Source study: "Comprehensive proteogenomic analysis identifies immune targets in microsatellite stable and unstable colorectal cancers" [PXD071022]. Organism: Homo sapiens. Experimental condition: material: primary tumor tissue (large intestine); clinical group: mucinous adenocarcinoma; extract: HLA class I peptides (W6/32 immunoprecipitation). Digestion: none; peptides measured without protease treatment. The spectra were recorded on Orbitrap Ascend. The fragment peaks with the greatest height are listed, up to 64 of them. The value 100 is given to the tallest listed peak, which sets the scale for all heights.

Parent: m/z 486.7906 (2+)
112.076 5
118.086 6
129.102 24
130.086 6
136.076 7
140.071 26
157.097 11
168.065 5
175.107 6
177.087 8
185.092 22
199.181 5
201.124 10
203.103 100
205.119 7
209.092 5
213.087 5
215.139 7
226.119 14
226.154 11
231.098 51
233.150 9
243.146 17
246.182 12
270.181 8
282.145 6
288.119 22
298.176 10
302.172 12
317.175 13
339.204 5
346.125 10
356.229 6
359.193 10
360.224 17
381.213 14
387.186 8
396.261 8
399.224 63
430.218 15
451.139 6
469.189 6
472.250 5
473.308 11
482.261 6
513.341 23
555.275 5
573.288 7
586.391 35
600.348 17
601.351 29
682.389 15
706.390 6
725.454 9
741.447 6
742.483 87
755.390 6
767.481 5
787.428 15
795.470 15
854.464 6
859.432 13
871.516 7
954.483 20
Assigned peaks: y_1 (118.086); y_2 (246.182); y_3 (360.224); y_4 (473.308); y_5 (586.391); y_7 (742.483); y_8 (871.516); b_2 (231.098); b_3 (288.119); b_4 (387.186); y_7-NH3 (725.454); b_2-H2O (213.087); b_5-H2O (482.261); a_2 (203.103); a_4 (359.193); internal-GVL (270.181); internal-INK (356.229); internal-EGVL (399.224)
First choice: TEGVLINKV [almost certain, 99%]
PTMs: none
Formula: C43H77N11O14
Precursor mass error: +1.5 ppm
Organism: Homo sapiens
Order taken from the database: none
Likely co-fragmented peptide: TEDLPKAVV, charge 2, m/z 486.27; its peaks: b_3 (346.125); y_5 (513.341); y_7 (741.447); b_7 (755.390); b_8 (854.464)